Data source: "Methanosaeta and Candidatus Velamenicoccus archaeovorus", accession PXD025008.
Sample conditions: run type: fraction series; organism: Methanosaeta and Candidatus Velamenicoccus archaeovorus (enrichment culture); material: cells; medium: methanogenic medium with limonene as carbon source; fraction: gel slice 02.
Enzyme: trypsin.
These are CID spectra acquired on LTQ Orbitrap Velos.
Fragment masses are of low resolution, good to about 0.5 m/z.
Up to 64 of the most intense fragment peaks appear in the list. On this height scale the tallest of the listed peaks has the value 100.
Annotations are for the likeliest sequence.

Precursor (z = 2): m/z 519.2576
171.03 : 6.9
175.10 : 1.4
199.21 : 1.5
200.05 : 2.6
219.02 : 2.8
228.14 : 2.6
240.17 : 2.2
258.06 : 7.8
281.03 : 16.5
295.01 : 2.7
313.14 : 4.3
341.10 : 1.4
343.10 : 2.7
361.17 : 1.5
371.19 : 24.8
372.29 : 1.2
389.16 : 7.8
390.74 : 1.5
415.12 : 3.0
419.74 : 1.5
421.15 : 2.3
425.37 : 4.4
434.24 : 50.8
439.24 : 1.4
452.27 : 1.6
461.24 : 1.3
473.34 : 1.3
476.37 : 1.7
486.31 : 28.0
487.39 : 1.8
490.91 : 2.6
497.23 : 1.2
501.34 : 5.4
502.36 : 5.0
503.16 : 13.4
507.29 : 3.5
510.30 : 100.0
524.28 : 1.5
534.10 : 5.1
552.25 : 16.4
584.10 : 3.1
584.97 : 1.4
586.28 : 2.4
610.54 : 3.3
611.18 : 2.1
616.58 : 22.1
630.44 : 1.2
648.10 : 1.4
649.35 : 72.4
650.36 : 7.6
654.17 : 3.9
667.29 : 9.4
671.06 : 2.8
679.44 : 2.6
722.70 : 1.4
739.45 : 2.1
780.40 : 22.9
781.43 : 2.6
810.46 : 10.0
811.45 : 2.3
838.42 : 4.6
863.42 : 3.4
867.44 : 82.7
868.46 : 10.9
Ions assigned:
510.30: precursor-H2O++
867.44: y_7
649.35: y_5
434.24: y_7++
486.31: y_4
371.19: y_3 or b_4-H2O
780.40: y_6
552.25: b_5
868.46: y_7 13C
667.29: b_6
389.16: b_4
258.06: b_3
650.36: y_5 13C
171.03: b_2
863.42: b_8
490.91: y_8++
781.43: y_6 13C
240.17: b_3-H2O
487.39: y_4 13C
175.10: y_1
Interpretation: GISMYDPVR 99%
Modified residues: none | Molecular formula: C45H72N12O14S | Calculated monoisotopic mass: 1036.5012 Da | Precursor error: -0.5 ppm | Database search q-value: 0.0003